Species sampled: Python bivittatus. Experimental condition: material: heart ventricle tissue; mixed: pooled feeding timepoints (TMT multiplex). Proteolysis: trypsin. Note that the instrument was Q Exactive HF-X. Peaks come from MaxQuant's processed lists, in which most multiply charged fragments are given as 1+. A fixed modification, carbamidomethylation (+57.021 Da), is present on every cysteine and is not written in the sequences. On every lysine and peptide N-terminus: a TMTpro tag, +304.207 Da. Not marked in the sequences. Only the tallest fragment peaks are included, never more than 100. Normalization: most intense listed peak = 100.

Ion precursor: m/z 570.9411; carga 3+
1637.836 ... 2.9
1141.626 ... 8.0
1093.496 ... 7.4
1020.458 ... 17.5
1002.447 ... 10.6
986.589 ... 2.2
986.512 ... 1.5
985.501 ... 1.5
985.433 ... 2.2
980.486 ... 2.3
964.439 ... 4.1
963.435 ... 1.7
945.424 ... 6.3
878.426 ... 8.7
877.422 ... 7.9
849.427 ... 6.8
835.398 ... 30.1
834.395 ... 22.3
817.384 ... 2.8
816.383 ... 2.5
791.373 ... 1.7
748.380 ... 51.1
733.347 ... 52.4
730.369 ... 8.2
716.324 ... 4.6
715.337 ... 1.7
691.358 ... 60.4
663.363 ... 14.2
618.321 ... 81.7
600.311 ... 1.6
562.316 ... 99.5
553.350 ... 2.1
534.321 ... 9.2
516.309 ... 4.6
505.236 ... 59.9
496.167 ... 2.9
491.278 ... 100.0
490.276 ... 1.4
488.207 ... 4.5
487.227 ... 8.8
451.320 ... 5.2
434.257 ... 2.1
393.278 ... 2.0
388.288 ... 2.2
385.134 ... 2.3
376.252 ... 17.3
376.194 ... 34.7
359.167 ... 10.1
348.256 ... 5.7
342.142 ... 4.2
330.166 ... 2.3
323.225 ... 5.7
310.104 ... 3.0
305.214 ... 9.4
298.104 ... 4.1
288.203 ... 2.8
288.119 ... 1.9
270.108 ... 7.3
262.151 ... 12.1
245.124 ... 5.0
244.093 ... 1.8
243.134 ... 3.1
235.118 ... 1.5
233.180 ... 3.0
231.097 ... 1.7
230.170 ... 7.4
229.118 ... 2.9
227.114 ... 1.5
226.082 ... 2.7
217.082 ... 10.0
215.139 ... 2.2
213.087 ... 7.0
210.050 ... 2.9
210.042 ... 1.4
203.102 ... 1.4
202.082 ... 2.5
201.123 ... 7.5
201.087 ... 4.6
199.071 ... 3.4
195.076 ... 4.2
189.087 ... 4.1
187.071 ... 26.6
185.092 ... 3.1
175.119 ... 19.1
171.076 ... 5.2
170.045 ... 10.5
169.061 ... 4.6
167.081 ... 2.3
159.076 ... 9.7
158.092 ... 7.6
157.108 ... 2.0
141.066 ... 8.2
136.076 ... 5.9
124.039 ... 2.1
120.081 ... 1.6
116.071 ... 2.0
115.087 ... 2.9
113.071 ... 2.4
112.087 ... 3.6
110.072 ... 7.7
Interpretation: ADAEGETDLENSR [confident, 99%]
Molecular formula: C62[13C]7H112N18[15N]2O30 | Calculated monoisotopic mass: 1709.8029 Da | Error: -0.8 ppm | Matched intensity: 83% | Bond coverage: 12 of 12 | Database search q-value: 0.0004 | Source protein: Talin-1 isoform X1 (TLN1, A0A9F2WIY9) | Position in protein: 859-871 | Observed mass: 1709.801 Da | Residues whose order the peaks leave open: none
Peak annotations: 175.119 y1; 262.151 y2; 376.194 y3; 505.236 y4; 618.321 y5; 733.347 y6; 834.395 y7; 963.435 y8; 1020.458 y9; 376.252 b1; 491.278 b2; 562.316 b3; 691.358 b4; 748.380 b5; 877.422 b6; 1093.496 b8; 157.108 y1-H2O; 158.092 y1-NH3; 245.124 y2-NH3; 359.167 y3-NH3; 487.227 y4-H2O; 488.207 y4-NH3; 600.311 y5-H2O; 715.337 y6-H2O; 716.324 y6-NH3; 816.383 y7-H2O; 945.424 y8-H2O; 1002.447 y9-H2O; 730.369 b5-H2O; 348.256 a1; 534.321 a3; 663.363 a4; 849.427 a6; 159.076 int DA-CO; 187.071 int DA; 189.087 int TD-CO; 199.071 int TD-H2O; 201.087 int AE; 201.123 int DL-CO; 202.082 int NS; 203.102 int ET-CO; 213.087 int ET-H2O; 215.139 int LE-CO; 217.082 int TD; 226.082 int EN-H2O; 229.118 int DL; 231.097 int ET; 243.134 int LE; 244.093 int EN; 270.108 int GET-H2O; 288.119 int GET; 330.166 int TDL; 112.087 imm. R-NH3; 305.214 tag ion; 878.426 b6 isotope